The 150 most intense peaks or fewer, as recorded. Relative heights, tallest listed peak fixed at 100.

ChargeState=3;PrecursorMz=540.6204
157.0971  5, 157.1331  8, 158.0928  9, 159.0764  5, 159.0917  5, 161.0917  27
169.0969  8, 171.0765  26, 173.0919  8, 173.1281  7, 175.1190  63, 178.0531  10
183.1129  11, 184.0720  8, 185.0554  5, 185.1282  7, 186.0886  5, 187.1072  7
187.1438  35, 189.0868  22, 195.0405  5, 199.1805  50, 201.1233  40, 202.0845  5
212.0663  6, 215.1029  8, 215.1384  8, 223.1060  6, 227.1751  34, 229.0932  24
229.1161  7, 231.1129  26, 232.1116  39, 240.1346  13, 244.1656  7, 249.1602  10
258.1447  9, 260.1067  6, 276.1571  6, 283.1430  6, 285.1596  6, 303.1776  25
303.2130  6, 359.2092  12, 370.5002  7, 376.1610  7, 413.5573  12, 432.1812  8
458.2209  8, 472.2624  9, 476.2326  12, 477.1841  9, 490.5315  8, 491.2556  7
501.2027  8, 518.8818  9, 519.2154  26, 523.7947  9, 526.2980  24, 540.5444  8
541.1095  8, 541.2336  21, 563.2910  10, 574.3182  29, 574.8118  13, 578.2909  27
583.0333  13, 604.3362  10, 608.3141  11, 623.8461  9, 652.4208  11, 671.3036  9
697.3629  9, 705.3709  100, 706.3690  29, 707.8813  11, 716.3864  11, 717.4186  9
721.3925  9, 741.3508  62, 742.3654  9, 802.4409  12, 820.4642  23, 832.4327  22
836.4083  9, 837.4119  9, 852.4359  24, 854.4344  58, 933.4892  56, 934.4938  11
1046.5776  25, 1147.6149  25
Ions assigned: y2 +EK (276.1571), y4 +EA (476.2326), y5 +K (604.3362), y6 +L (717.4186), y6²⁺ (359.2092), y7 +D (832.4327), y8 +T (933.4892), y9 +L (1046.5776), y9²⁺ (523.7947), y10 +T (1147.6149), y10²⁺ (574.3182), y11²⁺ +V (623.8461), y13²⁺ +QG (716.3864), b2 +ST (189.0868), y2-H2O (258.1447), y4-H2O (458.2209), y13-NH3²⁺ (707.8813), b2-H2O (171.0765), a2 (161.0917), y8 13C (934.4938)
Sequence: STQGVTLTDLKEAEK (99%)
Modified residues: none | Elemental formula: C68H118N18O27 | Share of listed intensity explained: 23% | Taxon: Mus musculus

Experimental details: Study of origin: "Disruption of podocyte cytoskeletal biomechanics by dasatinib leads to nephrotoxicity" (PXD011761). The sample analysed here came from Mus musculus. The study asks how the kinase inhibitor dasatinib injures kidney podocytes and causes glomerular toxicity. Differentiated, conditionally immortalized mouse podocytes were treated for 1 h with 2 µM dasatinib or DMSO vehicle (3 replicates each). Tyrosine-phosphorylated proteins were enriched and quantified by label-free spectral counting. Lysates were immunoprecipitated with anti-phosphotyrosine beads, run on SDS-PAGE and digested in-gel with trypsin. Peptides were separated on a nanoLC C18 column (205 min gradient) and analysed on a Q Exactive in positive mode with data-dependent MS/MS. Digestion protease: trypsin. Data acquired on Q Exactive.